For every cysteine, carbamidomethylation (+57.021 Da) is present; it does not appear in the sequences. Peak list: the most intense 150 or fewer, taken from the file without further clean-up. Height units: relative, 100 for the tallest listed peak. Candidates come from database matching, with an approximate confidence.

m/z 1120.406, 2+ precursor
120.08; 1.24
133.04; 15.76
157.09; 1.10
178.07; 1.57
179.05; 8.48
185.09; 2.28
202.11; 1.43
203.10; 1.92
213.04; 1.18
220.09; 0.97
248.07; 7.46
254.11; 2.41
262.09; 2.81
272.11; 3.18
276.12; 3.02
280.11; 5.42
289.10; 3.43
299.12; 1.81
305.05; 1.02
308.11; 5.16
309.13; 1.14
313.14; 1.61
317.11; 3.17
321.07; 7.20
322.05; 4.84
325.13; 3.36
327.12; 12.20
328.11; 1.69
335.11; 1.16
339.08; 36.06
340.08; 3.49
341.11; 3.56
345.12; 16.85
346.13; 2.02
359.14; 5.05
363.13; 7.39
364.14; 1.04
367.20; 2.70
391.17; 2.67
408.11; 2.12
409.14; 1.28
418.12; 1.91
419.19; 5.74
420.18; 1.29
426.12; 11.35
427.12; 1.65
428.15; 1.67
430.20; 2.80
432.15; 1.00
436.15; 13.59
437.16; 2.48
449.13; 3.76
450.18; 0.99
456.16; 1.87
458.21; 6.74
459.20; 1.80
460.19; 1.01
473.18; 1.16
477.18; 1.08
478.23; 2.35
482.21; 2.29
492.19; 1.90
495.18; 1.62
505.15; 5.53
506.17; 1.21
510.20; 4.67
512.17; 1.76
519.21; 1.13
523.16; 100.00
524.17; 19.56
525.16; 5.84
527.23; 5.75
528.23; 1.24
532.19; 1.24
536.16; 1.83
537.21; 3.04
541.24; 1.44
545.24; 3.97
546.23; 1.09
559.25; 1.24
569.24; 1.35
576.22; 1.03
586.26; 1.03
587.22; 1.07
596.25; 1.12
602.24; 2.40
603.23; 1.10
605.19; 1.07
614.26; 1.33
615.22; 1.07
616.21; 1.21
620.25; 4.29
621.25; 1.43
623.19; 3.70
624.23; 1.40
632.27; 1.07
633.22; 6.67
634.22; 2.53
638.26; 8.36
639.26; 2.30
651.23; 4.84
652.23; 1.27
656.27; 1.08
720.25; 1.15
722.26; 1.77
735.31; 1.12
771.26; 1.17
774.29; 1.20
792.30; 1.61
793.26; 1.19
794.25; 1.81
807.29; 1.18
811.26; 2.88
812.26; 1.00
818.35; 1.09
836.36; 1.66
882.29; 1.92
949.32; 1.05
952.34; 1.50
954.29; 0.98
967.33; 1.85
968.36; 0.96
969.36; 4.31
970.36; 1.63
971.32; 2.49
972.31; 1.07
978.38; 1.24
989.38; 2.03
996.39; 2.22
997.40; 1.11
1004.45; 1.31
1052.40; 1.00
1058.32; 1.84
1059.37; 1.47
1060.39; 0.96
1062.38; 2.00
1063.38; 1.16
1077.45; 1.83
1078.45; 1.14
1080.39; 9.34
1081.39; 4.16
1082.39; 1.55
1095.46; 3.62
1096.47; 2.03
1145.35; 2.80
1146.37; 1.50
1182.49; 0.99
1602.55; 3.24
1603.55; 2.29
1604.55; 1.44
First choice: TTCFQPTCVSSCCQPSCC
Confidence: 0.99
Could also be: nothing close
Molecular formula: C85H134N26O33S6; Monoisotopic mass: 2238.7931 Da; Explained intensity: 64%; Backbone bonds with an ion: 15 of 17; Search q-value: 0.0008; Observed mass: 2238.797 Da
Explained peaks: 120.08 is immonium F; 133.04 is immonium C(cam); 179.05 is y1; 185.09 is b2-H2O; 203.10 is b2; 248.07 is int. SC; 262.09 is int. TC; 280.11 is int. CF-CO; 289.10 is int. CQ; 308.11 is int. CF; 321.07 is y2-H2O; 339.08 is y2; 340.08 is y2 M+1; 345.12 is b3-H2O; 346.13 is b3-H2O M+1; 363.13 is b3; 364.14 is b3 M+1; 426.12 is y3; 427.12 is y3 M+1; 449.13 is int. CCQ; 458.21 is int. PTCV; 473.18 is int. CQPS; 482.21 is a4; 492.19 is b4-H2O; 505.15 is y4-H2O; 510.20 is b4; 523.16 is y4; 524.17 is y4 M+1; 536.16 is int. SCCQ; 545.24 is int. PTCVS; 620.25 is b5-H2O; 621.25 is b5-H2O M+1; 632.27 is int. PTCVSS; 633.22 is y5-H2O; 634.22 is y5-H2O M+1; 638.26 is b5; 639.26 is b5 M+1; 651.23 is y5; 652.23 is y5 M+1; 735.31 is b6; 811.26 is y6; 812.26 is y6 M+1; 818.35 is b7-H2O; 836.36 is b7; 978.38 is b8-H2O; 996.39 is b8; 997.40 is b8 M+1; 1058.32 is y8; 1077.45 is b9-H2O; 1078.45 is b9-H2O M+1; 1095.46 is b9; 1096.47 is b9 M+1; 1145.35 is y9; 1182.49 is b10; 1602.55 is y13; 1603.55 is y13 M+1; 1604.55 is y13 M+2

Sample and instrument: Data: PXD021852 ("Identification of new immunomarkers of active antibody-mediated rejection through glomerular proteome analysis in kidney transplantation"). Sampled organism(s): Homo sapiens. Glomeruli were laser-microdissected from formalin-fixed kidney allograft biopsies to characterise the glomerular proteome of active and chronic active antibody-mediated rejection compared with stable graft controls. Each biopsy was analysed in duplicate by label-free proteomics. Experimental condition: material: laser-microdissected glomeruli from FFPE kidney allograft biopsy. Digestion was done with trypsin. The experiment used Orbitrap Fusion Lumos as its mass spectrometer.